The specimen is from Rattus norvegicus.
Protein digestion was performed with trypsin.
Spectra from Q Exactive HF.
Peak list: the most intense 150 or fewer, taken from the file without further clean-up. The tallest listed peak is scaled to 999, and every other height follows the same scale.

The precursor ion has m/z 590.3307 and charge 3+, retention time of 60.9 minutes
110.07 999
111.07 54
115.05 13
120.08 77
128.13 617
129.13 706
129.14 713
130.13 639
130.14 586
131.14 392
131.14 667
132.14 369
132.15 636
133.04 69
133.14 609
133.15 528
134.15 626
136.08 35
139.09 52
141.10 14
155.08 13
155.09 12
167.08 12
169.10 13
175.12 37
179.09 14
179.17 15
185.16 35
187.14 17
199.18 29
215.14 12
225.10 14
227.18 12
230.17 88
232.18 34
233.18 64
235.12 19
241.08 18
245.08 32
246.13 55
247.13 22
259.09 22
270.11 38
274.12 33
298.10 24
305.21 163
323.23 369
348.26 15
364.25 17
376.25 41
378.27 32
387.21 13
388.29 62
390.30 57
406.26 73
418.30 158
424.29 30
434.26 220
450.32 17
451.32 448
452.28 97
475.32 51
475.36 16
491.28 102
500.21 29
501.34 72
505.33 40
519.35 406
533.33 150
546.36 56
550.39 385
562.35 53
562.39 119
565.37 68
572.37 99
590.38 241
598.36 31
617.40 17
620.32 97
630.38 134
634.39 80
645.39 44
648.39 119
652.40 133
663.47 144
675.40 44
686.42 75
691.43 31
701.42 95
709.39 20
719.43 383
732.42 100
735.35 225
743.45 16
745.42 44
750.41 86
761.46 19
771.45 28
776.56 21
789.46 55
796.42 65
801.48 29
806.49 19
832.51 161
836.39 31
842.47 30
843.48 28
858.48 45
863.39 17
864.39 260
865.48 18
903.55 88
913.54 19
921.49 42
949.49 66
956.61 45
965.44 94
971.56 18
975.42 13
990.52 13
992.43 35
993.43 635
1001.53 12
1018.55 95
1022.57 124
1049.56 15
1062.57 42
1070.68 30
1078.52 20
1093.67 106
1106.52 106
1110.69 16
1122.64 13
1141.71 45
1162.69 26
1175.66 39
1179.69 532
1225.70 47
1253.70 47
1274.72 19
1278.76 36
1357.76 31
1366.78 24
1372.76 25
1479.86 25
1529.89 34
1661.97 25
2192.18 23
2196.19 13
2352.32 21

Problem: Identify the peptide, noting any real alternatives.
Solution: [TMTpro]-ADEDEEIIVK[TMTpro]
How sure: 99%

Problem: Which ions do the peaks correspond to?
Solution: 128.13 -> reporter ion; 129.13 -> reporter ion; 129.14 -> reporter ion; 130.13 -> reporter ion; 130.14 -> reporter ion; 131.14 -> reporter ion; 131.14 -> reporter ion; 132.14 -> reporter ion; 132.15 -> reporter ion; 133.14 -> reporter ion; 133.15 -> reporter ion; 134.15 -> reporter ion; 305.21 -> cleaved tag; 348.26 -> a1; 376.25 -> b1; 451.32 -> y1; 491.28 -> b2; 550.39 -> y2; 620.32 -> b3; 663.47 -> y3; 735.35 -> b4; 776.56 -> y4; 836.39 -> a5; 864.39 -> b5; 965.44 -> a6; 975.42 -> b6-H2O; 993.43 -> b6; 1078.52 -> a7; 1106.52 -> b7